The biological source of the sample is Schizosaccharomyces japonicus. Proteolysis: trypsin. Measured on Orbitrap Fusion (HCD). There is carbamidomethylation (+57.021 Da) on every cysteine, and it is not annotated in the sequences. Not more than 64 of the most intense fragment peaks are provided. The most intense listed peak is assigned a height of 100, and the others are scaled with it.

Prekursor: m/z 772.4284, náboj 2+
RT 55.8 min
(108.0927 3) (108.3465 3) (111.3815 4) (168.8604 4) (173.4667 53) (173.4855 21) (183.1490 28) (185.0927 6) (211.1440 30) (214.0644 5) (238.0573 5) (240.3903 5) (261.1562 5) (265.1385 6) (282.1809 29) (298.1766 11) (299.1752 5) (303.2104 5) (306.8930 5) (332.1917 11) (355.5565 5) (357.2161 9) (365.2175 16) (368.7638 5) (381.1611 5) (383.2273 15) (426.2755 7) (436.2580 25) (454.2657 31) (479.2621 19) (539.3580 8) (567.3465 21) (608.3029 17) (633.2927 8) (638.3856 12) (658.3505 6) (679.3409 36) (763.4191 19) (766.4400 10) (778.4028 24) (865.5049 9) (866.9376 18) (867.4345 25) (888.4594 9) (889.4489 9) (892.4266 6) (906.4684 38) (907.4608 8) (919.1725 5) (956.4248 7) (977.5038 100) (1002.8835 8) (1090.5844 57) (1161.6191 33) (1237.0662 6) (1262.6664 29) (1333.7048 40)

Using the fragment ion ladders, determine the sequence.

Since the precursor at m/z 772.4284 has charge 2+, its neutral mass is 1542.842 Da.

In the y series, reading runs from the C-terminus and begins at water plus a proton (19.018):
y2 261.1562: +242.1384 = a gap consistent with E + L/I, or K + N
y3 332.1917: +71.0355 = A
y4 479.2621: +147.0704 = F
y5 608.3029: +129.0408 = E
y6 679.3409: +71.0380 = A
y7 778.4028: +99.0619 = V
y8 906.4684: +128.0656 = Q
y9 977.5038: +71.0354 = A
y10 1090.5844: +113.0806 = L/I
y11 1161.6191: +71.0347 = A
y12 1262.6664: +101.0473 = T
y13 1333.7048: +71.0384 = A
Step from the last y ion to MH+: 210.14 = a gap consistent with L/I + P

b series, reading in from the N-terminus, initial value a proton (1.007):
b2 211.1440: +210.1367 = a gap consistent with L/I + P
b3 282.1809: +71.0369 = A
b4 383.2273: +101.0464 = T
b5 454.2657: +71.0384 = A
b6 567.3465: +113.0808 = L/I
b7 638.3856: +71.0391 = A
b8 766.4400: +128.0544 = Q
b9 865.5049: +99.0649 = V

That gives (210.1367 Da)ATALAQVAEFA(242.1384 Da); these steps do not settle the rest. I and L are not distinguished.

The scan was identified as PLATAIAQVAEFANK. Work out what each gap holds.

- PL: calculated 210.137, observed 210.1367
- NK: calculated 242.138, observed 242.1384
Calculated mass 1542.841 Da; observed 1542.842 Da.

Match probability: 99%
Fragment ions: 183.1490 a(2), 211.1440 b(2), 261.1562 y(2), 282.1809 b(3), 332.1917 y(3), 365.2175 b(4)-18, 383.2273 b(4), 436.2580 b(5)-18, 454.2657 b(5), 479.2621 y(4), 567.3465 b(6), 608.3029 y(5), 638.3856 b(7), 658.3505 y(13)-18^2, 679.3409 y(6), 763.4191 precursor-18^2, 766.4400 b(8), 778.4028 y(7), 865.5049 b(9), 888.4594 y(8)-18, 889.4489 y(8)-17, 906.4684 y(8), 977.5038 y(9), 1090.5844 y(10), 1161.6191 y(11), 1262.6664 y(12), 1333.7048 y(13)